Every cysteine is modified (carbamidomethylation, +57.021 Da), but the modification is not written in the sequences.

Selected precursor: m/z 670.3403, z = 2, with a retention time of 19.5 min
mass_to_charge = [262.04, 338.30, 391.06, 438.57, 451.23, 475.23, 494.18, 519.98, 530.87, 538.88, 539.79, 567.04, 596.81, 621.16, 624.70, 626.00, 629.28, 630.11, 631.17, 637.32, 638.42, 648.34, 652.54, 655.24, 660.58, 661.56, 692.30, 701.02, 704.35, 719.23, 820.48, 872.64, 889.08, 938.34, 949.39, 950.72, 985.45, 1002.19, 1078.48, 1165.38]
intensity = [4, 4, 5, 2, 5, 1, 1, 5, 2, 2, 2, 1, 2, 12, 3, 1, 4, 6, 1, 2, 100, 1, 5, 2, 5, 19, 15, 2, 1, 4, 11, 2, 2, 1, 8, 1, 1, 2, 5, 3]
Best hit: M[+15.9949]NEEKAGLLYR
Estimated probability: 99%
Modifications: oxidation on M1; Calculated mass: 1338.6602 Da; Precursor mass error: +4.4 ppm; Backbone bonds with an ion: 8 of 10; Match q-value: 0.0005
Peak identities:
  262.04 b2
  391.06 b3
  451.23 y3
  519.98 b4
  539.79 y9++
  621.16 y5
  630.11 b5-H2O
  661.56 parent-H2O++
  692.30 y6
  701.02 b6-H2O
  719.23 b6
  820.48 y7
  889.08 b8
  949.39 y8
  1002.19 b9
  1078.48 y9
  1165.38 b10

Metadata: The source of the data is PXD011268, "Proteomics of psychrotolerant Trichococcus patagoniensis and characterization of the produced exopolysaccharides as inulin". Sample source (organism): Trichococcus patagoniensis. Proteins were cut into peptides with trypsin. The mass spectrometer used was LTQ Orbitrap, with CID as the fragmentation method. Fragment masses are of low resolution, good to about 0.5 m/z.